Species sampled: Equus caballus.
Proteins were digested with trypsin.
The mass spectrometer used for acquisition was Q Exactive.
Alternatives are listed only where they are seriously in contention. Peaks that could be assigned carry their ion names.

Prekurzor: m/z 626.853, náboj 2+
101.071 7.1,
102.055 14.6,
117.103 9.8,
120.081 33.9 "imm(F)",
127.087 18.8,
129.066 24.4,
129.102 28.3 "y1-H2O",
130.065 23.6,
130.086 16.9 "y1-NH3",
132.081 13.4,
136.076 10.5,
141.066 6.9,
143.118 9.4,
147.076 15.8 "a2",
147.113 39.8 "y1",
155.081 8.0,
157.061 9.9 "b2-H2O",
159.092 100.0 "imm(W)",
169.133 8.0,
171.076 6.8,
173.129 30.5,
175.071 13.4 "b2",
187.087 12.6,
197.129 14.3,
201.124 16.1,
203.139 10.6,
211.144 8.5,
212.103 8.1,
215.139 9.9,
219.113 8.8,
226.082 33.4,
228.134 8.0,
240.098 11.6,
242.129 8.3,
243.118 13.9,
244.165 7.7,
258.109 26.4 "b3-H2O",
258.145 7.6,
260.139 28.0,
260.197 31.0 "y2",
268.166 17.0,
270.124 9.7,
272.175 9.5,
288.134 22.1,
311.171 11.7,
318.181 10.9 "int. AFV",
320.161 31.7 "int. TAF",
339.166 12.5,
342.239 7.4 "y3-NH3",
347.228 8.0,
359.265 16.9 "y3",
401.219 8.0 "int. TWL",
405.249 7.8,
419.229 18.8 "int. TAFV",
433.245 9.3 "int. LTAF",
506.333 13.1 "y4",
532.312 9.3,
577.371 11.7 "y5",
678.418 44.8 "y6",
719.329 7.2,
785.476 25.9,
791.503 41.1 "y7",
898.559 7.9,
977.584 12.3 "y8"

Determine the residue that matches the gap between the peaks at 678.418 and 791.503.
Delta = 113.085; match: leucine or isoleucine (L/I) (residue mass 113.084).

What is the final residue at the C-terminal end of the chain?
Lysine, symbol K.

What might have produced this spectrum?
SSTWLTAFVLK
ID confidence: confident

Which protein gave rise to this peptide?
C4a anaphylatoxin (LOC100059239, A0A9L0R7H5), residues 1074 to 1084.

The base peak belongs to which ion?
What appears at m/z 159.092 is imm(W), namely the immonium ion of tryptophan.